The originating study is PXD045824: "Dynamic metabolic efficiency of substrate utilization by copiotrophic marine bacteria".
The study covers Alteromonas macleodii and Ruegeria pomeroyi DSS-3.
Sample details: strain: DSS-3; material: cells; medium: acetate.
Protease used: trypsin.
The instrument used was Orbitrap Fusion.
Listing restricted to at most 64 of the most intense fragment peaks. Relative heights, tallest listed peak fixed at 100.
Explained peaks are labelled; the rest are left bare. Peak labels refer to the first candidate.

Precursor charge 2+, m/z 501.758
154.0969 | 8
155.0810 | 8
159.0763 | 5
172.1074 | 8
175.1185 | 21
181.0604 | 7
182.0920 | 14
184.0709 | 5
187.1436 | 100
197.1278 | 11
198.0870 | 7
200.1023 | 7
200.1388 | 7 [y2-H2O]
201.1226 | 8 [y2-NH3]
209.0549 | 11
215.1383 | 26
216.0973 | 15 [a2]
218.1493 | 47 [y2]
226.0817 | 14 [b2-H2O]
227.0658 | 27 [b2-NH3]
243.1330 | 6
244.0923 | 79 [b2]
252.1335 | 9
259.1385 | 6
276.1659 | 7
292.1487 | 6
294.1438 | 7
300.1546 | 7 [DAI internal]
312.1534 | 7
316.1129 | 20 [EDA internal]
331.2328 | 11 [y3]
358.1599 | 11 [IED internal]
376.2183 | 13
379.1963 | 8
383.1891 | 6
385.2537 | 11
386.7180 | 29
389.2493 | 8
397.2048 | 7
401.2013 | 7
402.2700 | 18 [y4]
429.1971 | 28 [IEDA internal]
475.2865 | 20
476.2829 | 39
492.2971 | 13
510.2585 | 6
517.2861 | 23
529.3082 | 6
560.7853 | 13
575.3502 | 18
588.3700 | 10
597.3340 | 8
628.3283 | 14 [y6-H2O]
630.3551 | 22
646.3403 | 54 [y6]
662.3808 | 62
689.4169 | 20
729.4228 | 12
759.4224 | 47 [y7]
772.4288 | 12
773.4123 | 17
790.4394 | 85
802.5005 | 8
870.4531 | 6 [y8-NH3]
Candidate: DQIEDAIAK (very strong)
Modified residues: none
Chemical formula: C42H71N11O17
Backbone bonds with an ion: 5 of 8
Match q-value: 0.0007
Protein match: Aldehyde dehydrogenase, putative (SPO2608, Q5LQ87)
Probable second peptide in the scan: QAITIVGTAK/2 at m/z 501.30, with b2 200.1023, y4 376.2183, y5 475.2865, y6 588.3700, y7 689.4169, y8 802.5005